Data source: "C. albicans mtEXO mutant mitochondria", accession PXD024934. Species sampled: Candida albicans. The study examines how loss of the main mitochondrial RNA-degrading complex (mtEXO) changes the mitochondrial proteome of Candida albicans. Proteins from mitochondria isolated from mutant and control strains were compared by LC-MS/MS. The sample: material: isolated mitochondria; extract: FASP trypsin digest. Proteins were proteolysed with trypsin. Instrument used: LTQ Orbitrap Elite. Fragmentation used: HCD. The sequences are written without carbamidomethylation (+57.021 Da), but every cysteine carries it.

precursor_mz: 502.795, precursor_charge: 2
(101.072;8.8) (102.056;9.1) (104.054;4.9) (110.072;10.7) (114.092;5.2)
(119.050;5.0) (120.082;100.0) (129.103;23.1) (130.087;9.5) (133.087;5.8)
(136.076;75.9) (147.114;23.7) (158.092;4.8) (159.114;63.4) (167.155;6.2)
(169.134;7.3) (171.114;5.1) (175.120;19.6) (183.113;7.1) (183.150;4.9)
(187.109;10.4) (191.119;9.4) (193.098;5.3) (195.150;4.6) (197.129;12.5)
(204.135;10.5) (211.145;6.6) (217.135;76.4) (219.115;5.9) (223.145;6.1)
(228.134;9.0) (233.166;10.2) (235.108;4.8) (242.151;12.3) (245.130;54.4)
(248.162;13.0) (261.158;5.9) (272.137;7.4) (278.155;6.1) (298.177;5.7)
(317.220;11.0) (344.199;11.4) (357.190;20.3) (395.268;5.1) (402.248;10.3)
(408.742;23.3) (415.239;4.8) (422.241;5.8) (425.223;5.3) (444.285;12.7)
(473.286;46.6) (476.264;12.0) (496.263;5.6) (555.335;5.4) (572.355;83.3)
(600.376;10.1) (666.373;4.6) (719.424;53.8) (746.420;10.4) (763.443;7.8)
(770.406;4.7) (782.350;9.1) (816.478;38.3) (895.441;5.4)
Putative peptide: AGLYVPSIGK (very strong)
Monoisotopic mass: 1003.5702 Da; Cleavages seen: 5 of 9; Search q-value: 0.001; Species: Candida albicans; Observed mass: 1003.575 Da
Matched peaks:
147.114 → y1 +K
204.135 → y2 +G
317.220 → y3 +I
600.376 → y6 +VPS
763.443 → y7 +Y
242.151 → b3 +AGL
129.103 → y1-H2O
130.087 → y1-NH3
187.109 → y2-NH3
746.420 → y7-NH3
101.072 → a2
136.076 → imm(Y)